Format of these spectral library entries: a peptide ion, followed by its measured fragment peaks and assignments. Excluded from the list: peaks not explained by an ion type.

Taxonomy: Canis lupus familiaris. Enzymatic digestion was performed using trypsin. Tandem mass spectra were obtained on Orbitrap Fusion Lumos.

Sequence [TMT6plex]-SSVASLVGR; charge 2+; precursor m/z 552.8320
112.087 5 immonium R-NH3
158.092 17 y1-NH3
175.118 46 y1
215.113 16 y2-NH3
230.169 99 intact tag
232.140 10 y2
289.207 12 a1
314.181 15 y3-NH3
317.201 12 b1
404.233 13 b2
503.301 30 b3
531.325 14 y5
543.826 31 p-H2O²⁺
574.339 33 b4
602.363 10 y6
643.359 24 b5-H2O
661.370 100 b5
701.432 7 y7
746.459 14 a6
756.445 22 b6-H2O
770.457 7 y8-H2O
774.455 59 b6
788.461 35 y8
873.523 16 b7
Certainty: 99%

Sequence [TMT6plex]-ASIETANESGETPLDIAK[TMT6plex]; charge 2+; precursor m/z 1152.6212
230.170 81 intact tag
273.213 17 a1
301.207 43 b1
326.171 30 internal-PLD
376.276 58 y1
388.239 54 b2
447.313 38 y2
473.329 34 a3
501.324 39 b3
560.397 100 y3
630.366 61 b4
731.415 43 b5
802.448 20 b6
885.561 57 y6
1045.539 31 b8
1143.611 21 p-H2O²⁺
1318.635 25 b11
1419.688 26 b12
Certainty: 99%

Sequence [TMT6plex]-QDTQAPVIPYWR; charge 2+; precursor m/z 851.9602
158.092 11 y1-NH3
159.092 24 immonium W
169.133 13 internal-PV-CO
175.118 59 y1
197.129 8 internal-PV
230.170 100 intact tag
233.128 18 internal-PY-CO
261.123 22 internal-PY
310.212 12 internal-PVI
330.233 32 a1
344.171 31 y2-NH3
358.228 37 b1
361.198 15 y2
473.255 66 b2
507.235 10 y3-NH3
574.303 15 b3
604.288 39 y4-NH3
621.314 52 y4
674.368 14 a4
702.361 63 b4
745.405 27 a5
773.398 89 b5
870.453 14 b6
930.520 32 y7
941.528 14 a7
969.520 36 b7
1001.559 15 y8
1082.611 19 b8
1230.663 31 y10
1345.701 10 y11
Certainty: 99%

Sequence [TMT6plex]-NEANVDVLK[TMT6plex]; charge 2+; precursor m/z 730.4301
230.170 100 intact tag
316.218 11 a1
344.214 22 b1
376.276 64 y1
445.261 15 a2
473.256 29 b2
489.360 30 y2
544.293 18 b3
570.421 4 y3-H2O
588.429 39 y3
630.343 6 a4
658.337 32 b4
703.458 19 y4
721.918 15 p-NH3²⁺
757.405 12 b5
802.526 8 y5
855.406 8 b6-NH3
872.431 71 b6
916.564 10 y6
971.500 31 b7
987.607 13 y7
1084.584 21 b8
1116.644 9 y8
Certainty: 99%

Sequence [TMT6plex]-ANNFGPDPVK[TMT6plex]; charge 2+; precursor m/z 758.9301
213.086 5 internal-PD
230.170 51 intact tag
273.212 8 a1
301.207 14 b1
376.276 39 y1
387.256 6 a2
415.250 9 b2
475.344 3 y2
501.299 12 a3
512.267 3 b3-NH3
529.294 22 b3
572.398 100 y3
648.366 15 a4
659.339 3 b4-NH3
676.363 15 b4
687.424 3 y4
733.385 15 b5
749.928 4 p-H2O²⁺
750.418 13 p-NH3²⁺
784.482 8 y5
841.499 14 y6
928.436 10 b7-NH3
945.464 65 b7
988.567 7 y7
1141.590 4 b9
Certainty: 99%